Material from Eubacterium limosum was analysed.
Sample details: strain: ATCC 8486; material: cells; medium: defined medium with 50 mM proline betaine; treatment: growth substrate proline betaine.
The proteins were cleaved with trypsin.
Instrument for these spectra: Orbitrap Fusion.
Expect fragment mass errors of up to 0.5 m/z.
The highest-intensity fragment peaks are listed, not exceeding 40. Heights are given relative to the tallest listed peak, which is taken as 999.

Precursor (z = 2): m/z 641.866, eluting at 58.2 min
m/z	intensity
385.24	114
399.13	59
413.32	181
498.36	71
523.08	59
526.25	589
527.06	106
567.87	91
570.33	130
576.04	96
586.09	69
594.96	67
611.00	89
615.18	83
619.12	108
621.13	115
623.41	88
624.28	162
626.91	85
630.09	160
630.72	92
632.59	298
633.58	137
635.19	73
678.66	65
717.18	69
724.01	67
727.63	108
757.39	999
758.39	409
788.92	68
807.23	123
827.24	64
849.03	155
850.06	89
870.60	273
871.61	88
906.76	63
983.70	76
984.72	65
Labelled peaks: y7 at 757.39 | y8 at 870.60 | y9 at 983.70 | b4 at 413.32 | b5 at 526.25 | b6 at 623.41 | a4 at 385.24 | a5 at 498.36 | b5 M+1 at 527.06 | y7 M+1 at 758.39 | y8 M+1 at 871.61
Putative peptide: LADIIPIDDAVK
Posterior probability: 90%
Modifications: none; Monoisotopic mass: 1281.7180 Da; Explained intensity: 51%; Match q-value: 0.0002; From protein: Pyruvate:ferredoxin oxidoreductase (nifJ, A0AAC9W427); Protein's organism: Eubacterium limosum; Precursor neutral mass: 1281.717 Da